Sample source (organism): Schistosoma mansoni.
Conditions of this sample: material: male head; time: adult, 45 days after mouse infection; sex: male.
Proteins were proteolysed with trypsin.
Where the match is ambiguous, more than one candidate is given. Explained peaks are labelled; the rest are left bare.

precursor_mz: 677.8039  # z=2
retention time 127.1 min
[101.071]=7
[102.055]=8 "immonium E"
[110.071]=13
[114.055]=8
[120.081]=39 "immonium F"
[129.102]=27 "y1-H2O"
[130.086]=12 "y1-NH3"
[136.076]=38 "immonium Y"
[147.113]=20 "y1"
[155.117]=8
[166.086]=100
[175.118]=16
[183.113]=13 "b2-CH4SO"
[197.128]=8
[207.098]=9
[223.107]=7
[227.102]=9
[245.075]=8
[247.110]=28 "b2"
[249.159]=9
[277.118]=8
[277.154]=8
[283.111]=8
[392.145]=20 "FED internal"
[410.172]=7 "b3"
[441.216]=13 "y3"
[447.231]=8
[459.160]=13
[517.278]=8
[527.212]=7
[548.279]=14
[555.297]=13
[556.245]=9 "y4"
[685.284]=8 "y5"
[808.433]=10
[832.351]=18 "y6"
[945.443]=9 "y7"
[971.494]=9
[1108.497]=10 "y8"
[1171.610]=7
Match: VM[+15.9949]YLFEDYMK
Reliability: 99%
Modifications: oxidation on M2
Formula: C63H91N11O18S2
Error: -3.9 ppm
Matched intensity: 47%
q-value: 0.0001
Source protein: Sulfide:quinone oxidoreductase, mitochondrial (A0A3Q0KGN3)
Location: 242-251
Neutral mass: 1353.593 Da